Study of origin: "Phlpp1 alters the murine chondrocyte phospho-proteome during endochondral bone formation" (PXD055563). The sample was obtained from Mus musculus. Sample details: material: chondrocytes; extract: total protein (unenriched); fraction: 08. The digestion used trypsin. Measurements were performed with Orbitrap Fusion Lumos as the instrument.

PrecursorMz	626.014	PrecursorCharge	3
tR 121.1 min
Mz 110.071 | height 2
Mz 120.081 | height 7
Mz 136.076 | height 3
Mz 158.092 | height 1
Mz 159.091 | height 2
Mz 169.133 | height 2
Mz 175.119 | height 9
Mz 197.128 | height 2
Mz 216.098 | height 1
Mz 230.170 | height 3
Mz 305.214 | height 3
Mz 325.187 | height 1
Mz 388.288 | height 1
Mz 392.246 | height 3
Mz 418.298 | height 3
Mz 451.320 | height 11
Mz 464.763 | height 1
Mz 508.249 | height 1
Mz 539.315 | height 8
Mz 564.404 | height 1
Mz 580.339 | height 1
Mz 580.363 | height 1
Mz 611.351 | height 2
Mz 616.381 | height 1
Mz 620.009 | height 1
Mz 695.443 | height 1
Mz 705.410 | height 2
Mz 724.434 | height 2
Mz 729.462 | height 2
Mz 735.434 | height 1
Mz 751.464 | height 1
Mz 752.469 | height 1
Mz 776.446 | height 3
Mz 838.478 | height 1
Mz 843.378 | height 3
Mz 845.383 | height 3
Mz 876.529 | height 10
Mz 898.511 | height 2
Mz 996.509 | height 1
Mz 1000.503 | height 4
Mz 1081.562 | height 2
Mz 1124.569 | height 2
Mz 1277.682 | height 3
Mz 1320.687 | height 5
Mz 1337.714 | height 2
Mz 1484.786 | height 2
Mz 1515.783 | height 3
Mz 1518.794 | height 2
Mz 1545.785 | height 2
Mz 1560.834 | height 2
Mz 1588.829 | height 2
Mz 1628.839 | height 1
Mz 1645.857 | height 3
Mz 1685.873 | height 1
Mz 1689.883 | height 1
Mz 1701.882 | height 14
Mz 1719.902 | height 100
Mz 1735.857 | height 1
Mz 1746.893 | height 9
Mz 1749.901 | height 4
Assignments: 120.081 is immonium F; 158.092 is y1-NH3; 175.119 is y1; 305.214 is cleaved tag; 325.187 is internal PVQ; 392.246 is b1; 539.315 is b2; 616.381 is y5; 620.009 is precursor-H2O+++; 729.462 is y6; 735.434 is b4; 876.529 is y7; 996.509 is y8-NH3; 1000.503 is b6; 1124.569 is y9-NH3; 1320.687 is y11-NH3; 1337.714 is y11; 1484.786 is y12; 1560.834 is a11; 1588.829 is b11
Likeliest peptide: [TMTpro]-SFPVQDFLLSQLR with a sodium ion in place of a proton (+21.982 Da); the site is not settled, very likely, 90%
From protein: Prolyl 3-hydroxylase 3 (P3h3, Q8CG70); Residues: 304-316